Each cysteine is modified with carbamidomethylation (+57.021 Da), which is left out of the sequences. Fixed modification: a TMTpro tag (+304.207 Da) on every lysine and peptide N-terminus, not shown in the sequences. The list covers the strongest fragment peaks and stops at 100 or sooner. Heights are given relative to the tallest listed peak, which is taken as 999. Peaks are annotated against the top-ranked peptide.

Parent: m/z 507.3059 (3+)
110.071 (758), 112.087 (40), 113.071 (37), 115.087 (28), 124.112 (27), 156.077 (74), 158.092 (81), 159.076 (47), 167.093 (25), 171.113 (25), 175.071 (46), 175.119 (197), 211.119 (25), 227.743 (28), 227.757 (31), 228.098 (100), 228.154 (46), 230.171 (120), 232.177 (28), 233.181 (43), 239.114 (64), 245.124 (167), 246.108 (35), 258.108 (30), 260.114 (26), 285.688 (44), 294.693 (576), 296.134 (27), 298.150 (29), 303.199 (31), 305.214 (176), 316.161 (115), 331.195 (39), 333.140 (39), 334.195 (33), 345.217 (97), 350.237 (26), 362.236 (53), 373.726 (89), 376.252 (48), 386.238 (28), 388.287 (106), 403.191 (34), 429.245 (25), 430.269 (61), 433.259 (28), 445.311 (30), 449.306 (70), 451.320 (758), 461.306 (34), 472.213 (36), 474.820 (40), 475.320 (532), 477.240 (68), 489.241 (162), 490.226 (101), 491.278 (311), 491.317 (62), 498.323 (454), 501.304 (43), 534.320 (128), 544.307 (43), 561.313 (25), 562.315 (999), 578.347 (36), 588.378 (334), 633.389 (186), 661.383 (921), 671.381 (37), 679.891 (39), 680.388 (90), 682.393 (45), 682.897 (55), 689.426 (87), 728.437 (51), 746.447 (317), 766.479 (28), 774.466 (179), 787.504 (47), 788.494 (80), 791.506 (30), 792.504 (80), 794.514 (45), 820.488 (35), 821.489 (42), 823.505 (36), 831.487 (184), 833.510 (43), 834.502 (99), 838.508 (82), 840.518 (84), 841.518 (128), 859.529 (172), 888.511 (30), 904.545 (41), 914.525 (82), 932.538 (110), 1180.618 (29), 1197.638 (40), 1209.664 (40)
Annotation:
451.320: y1
588.378: y2
294.693: y2²⁺
689.426: y3
345.217: y3²⁺
746.447: y4
373.726: y4²⁺
859.529: y5
430.269: y5²⁺
362.236: b1
491.278: b2
562.315: b3
661.383: b4
774.466: b5
831.487: b6
932.538: b7
728.437: y4-H2O
841.518: y5-H2O
544.307: b3-H2O
914.525: b7-H2O
534.320: a3
633.389: a4
904.545: a7
501.304: parent-H2O³⁺
159.076: int GT
171.113: int AV
211.119: int TH-CO
239.114: int TH
296.134: int GTH
110.071: Imm-H
305.214: cleaved tag
Ranked matches:
- GEAVLGTHK [very high]
Modified residues: only the fixed ones
Monoisotopic mass: 1518.9015 Da
Precursor error: -3.7 ppm
Backbone bonds with an ion: 8 of 8
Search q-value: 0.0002
Protein match: Nucleolar and spindle-associated protein 1 (NUSAP1, Q9BXS6)
Location: 317-325
Order taken from the database: none

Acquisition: Sample: Homo sapiens. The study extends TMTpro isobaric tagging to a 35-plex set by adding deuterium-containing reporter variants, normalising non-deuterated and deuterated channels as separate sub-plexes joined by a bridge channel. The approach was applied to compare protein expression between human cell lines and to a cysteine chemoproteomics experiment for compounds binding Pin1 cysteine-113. Recorded for this sample: material: cells. Proteins were cut into peptides with trypsin. The fragmentation method was HCD.